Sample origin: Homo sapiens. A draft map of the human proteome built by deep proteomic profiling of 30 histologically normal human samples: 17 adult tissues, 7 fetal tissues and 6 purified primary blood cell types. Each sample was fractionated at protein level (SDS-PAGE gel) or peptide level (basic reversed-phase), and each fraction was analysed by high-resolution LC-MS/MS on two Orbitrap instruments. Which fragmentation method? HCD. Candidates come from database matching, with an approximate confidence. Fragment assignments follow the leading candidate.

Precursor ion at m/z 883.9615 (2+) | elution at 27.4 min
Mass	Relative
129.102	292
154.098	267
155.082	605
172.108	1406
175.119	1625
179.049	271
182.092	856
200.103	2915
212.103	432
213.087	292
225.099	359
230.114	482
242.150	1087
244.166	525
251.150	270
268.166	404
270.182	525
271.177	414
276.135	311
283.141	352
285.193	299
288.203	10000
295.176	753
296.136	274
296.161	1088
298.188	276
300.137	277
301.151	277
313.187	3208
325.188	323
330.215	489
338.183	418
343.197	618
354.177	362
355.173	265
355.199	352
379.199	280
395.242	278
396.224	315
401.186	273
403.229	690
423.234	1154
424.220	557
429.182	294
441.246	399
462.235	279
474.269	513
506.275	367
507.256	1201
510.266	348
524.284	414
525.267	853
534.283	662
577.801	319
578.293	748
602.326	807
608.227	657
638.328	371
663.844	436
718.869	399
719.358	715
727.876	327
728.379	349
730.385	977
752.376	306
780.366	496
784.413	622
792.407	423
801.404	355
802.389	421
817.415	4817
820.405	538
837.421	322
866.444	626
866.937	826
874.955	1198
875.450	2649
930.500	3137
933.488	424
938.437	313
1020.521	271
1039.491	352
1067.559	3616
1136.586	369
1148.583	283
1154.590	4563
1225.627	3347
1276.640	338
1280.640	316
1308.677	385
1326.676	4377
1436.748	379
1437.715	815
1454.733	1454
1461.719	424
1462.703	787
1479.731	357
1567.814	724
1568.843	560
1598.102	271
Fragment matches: 288.203 -> y(2), 817.415 -> y(7), 1154.590 -> y(10), 1326.676 -> y(12), 1067.559 -> y(9), 1225.627 -> y(11), 313.187 -> b(3), 930.500 -> y(8), 200.103 -> b(2), 875.450 -> precursor-NH3++, 175.119 -> y(1), 1454.733 -> y(13), 172.108 -> a(2), 874.955 -> precursor-H2O++, 423.234 -> b(4)-H2O, 296.161 -> b(3)-NH3, 242.150 -> internal LQ, 730.385 -> y(6), 182.092 -> b(2)-H2O, 525.267 -> b(5)-NH3, 1437.715 -> y(13)-NH3, 602.326 -> y(5), 1462.703 -> b(14)-NH3, 295.176 -> b(3)-H2O, 1567.814 -> y(14), 719.358 -> y(13)-NH3++, 403.229 -> y(3), 534.283 -> y(9)++, 784.413 -> y(14)++, 343.197 -> internal LQT, 424.220 -> b(4)-NH3, 474.269 -> y(4), 230.114 -> internal QT, 663.844 -> y(12)++, 212.103 -> internal QT-H2O, 1461.719 -> b(14)-H2O, 338.183 -> internal SHL, 271.177 -> y(2)-NH3, 524.284 -> b(5)-H2O, 441.246 -> b(4), 718.869 -> y(13)-H2O++, 1308.677 -> y(12)-H2O, 638.328 -> b(12)-H2O++, 1136.586 -> y(10)-H2O, 225.099 -> internal SH, 1479.731 -> b(14), 283.141 -> internal QTA-H2O, 728.379 -> y(13)++ isotope, 510.266 -> b(10)-H2O++, 727.876 -> y(13)++, 325.188 -> internal LQT-H2O, 837.421 -> b(8), 577.801 -> y(10)++, 285.193 -> a(3), 301.151 -> internal QTA, 296.136 -> internal ASH, 251.150 -> internal HL
Proposed peptide: QALQTASHLSQQADLR
Est. probability: 0.99
Elemental formula: C73H123N25O26
Precursor error: +0.8 ppm
Intensity explained: 80%
Neutral mass: 1765.908 Da
Order not fixed by the main ion series: Q1-A2